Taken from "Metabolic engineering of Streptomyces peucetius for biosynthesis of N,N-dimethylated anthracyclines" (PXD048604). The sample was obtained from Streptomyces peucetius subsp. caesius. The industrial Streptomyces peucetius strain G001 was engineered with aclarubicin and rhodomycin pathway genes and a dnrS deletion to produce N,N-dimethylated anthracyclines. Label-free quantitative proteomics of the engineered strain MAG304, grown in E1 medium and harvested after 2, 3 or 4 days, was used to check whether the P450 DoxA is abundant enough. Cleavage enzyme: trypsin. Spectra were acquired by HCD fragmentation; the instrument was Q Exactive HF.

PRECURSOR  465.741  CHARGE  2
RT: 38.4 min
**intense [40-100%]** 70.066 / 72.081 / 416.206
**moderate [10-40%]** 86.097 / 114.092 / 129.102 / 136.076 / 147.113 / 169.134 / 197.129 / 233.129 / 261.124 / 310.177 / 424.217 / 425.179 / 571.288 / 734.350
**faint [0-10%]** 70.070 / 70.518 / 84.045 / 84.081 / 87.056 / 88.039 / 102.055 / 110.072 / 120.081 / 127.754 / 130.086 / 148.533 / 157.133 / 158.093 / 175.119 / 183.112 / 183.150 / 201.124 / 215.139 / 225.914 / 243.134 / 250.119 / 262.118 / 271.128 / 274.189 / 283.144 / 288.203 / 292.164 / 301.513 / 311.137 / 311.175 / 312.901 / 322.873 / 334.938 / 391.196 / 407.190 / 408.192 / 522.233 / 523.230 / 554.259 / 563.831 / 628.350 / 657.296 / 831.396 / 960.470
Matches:
1. VPYFNYK | 99%
Monoisotopic mass: 929.4647 Da | Cleavages seen: 6 of 6 | From protein: ABC transporter substrate-binding protein (OGH68_23870, A0ABY6IDD0) | Position in protein: 181-187 | Taxon: Streptomyces peucetius | Order taken from the database: none
Fragment annotation:
- 147.11: y1
- 310.18: y2
- 424.22: y3
- 571.29: y4
- 734.35: y5
- 831.40: y6
- 416.21: y6^2
- 197.13: b2
- 129.10: y1-H2O
- 130.09: y1-NH3
- 292.16: y2-H2O
- 407.19: y3-NH3
- 554.26: y4-NH3
- 169.13: a2
- 233.13: internal-PY-CO
- 261.12: internal-PY
- 262.12: internal-FN
- 283.14: internal-YF-CO
- 311.14: internal-YF
- 408.19: internal-PYF
- 425.18: internal-YFN
- 522.23: internal-PYFN
- 70.07: imm P
- 72.08: imm V
- 84.08: imm K-NH3
- 87.06: imm N
- 120.08: imm F
- 136.08: imm Y